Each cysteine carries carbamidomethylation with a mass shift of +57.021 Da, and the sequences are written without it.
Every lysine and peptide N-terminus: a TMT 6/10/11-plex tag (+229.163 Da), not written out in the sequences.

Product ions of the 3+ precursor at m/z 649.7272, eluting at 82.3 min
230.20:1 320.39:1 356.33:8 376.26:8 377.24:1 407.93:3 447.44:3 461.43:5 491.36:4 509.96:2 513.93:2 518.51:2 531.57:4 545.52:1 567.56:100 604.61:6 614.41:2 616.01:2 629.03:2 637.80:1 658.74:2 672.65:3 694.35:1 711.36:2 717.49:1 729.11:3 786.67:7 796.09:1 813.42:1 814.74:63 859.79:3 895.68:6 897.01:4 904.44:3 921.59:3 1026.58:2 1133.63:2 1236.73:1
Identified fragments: 356.33 is b4²⁺, 376.26 is y1, 377.24 is y1 13C, 407.93 is y5²⁺, 461.43 is b6²⁺, 491.36 is y2, 567.56 is b8²⁺, 616.01 is b9²⁺, 672.65 is b10²⁺, 711.36 is b4, 717.49 is y4, 729.11 is b11²⁺, 786.67 is b12²⁺, 814.74 is y5, 921.59 is b6, 1026.58 is y7, 1133.63 is b8, 1236.73 is y9
Rank 1: PLRDPLPDPLLDK
Match confidence: very strong
Modified residues: only the fixed ones
Molecular formula: C84[13C]8H153N19[15N]2O24
Precursor error: -0.4 ppm
From protein: Pulmonary surfactant-associated protein B (SFTPB, P07988)
Order taken from the database: P1-D4, P5-L6, P7-D8

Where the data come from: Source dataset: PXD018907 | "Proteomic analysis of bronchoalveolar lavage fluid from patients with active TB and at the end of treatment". The biological material was derived from Homo sapiens. Sample details: material: bronchoalveolar lavage fluid supernatant; mixed groups: active TB pretreatment and end of treatment in one TMT set; extract: albumin and IgG depleted, C18 StageTip fractionated peptides; fraction: fraction 5. Proteins were digested with trypsin. Acquisition: CID on Orbitrap Fusion Lumos. Fragment masses are of low resolution, good to about 0.5 m/z.